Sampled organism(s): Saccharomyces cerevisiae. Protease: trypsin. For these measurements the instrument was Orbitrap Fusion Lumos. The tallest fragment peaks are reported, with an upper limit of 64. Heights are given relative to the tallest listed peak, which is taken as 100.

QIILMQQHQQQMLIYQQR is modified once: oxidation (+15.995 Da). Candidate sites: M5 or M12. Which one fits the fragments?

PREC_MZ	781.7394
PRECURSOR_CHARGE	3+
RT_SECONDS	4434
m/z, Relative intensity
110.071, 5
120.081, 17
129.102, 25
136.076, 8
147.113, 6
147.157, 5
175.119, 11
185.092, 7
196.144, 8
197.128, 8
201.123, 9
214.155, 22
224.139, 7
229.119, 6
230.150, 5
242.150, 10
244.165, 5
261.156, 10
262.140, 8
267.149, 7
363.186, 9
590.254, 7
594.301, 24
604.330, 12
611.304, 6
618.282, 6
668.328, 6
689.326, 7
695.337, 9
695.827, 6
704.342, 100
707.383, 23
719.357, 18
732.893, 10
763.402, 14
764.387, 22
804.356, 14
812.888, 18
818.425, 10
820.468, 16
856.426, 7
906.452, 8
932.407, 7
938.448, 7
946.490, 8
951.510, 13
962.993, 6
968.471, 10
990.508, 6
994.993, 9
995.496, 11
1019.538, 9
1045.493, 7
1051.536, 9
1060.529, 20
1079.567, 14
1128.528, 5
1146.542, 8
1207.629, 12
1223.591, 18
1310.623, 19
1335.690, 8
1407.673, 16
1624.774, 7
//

The location is M5: QIILM[Oxidation]QQHQQQMLIYQQR. M5 fits y7 at 951.510, y8 at 1079.567 and y9 at 1207.629; the alternative, M12, fails to.

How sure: 0.99
Peak assignments:
110.071  Imm-H
136.076  Imm-Y
175.119  y1
214.155  a2
224.139  b2-H2O
242.150  b2
594.301  y4
707.383  y5
820.468  y6
856.426  y13-NH3++
906.452  y14-CH4SO++
938.448  y14++
951.510  y7
962.993  y15-CH4SO++
994.993  y15++
995.496  y15++ 13C
1019.538  y16-CH4SO++
1051.536  y16++
1079.567  y8
1207.629  y9
1335.690  y10